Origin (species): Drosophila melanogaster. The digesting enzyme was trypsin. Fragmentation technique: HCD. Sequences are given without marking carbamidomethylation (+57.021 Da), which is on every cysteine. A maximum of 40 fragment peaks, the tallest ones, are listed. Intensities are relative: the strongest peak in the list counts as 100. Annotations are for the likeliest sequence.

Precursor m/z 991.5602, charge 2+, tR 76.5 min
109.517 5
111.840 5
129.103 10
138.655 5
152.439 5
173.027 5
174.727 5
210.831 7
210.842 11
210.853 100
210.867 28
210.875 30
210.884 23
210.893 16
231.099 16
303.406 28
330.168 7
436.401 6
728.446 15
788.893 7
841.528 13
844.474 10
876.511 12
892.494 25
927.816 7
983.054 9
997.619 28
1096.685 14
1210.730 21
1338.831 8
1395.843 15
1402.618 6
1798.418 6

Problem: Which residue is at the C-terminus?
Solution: Lysine [K].

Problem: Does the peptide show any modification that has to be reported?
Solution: No modification to report.

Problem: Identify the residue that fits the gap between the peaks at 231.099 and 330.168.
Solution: Spacing 99.069 -> valine (V), residue mass 99.068.

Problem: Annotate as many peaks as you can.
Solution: {"129.103": "y(1)-H2O", "231.099": "b(2)", "330.168": "b(3)", "728.446": "y(6)", "841.528": "y(7)", "876.511": "y(17)^2+", "983.054": "precursor-NH3^2+", "997.619": "y(9)", "1096.685": "y(10)", "1210.730": "y(11)", "1338.831": "y(12)", "1395.843": "y(13)"}

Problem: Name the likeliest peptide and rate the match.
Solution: TEVAGEGKNVGVITLNRPK
Confidence: high

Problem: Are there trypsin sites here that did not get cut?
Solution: Number missed: 1, directly after K8.